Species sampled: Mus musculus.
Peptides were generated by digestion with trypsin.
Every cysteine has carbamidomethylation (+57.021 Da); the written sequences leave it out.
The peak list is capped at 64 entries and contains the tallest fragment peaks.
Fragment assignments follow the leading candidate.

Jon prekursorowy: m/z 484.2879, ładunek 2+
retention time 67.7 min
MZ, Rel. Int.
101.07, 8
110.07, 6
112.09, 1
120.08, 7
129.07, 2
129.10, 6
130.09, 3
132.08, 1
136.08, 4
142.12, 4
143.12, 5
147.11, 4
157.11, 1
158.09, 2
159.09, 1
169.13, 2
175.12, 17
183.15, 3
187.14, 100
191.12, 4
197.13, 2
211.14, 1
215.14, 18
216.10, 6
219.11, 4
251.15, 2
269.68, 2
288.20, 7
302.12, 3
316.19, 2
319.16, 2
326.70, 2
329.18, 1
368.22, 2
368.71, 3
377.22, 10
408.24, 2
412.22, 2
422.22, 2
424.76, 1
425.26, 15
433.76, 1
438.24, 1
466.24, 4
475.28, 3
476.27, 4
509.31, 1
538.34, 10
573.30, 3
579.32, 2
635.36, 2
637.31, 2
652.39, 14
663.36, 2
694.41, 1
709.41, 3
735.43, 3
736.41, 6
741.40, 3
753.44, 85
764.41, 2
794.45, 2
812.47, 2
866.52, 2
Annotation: a2 at 187.14; y6 at 753.44; b2 at 215.14; y1 at 175.12; y3 at 425.26; y5 at 652.39; y6(2+) at 377.22; y4 at 538.34; y2 at 288.20; y6-NH3 at 736.41; immonium H at 110.07; int TN at 216.10; int TNIH at 466.24; y6-NH3(2+) at 368.71; prec-H2O(2+) at 475.28; y6-H2O at 735.43; y3-NH3 at 408.24; b3 at 316.19; y1-NH3 at 158.09; b2-H2O at 197.13; y5-NH3 at 635.36; y7 at 866.52; int IH at 251.15; y6-H2O(2+) at 368.22; b4-H2O at 412.22; y5(2+) at 326.70; y4(2+) at 269.68; int ITN at 329.18; y7(2+) at 433.76; y7-H2O(2+) at 424.76; immonium R-NH3 at 112.09; y1-H2O at 157.11
Assignment: TITNIHLR
Chance of being right: 0.99
Modifications: none; Formula: C42H74N14O12; Calculated mass: 966.5611 Da; Mass error: +0.2 ppm; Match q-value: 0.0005; From protein: Sucrase-isomaltase, intestinal (Mgam, A0A571BF69); Neutral mass: 966.561 Da; Cleavage: one end was not made by the enzyme; Order not fixed by the main ion series: none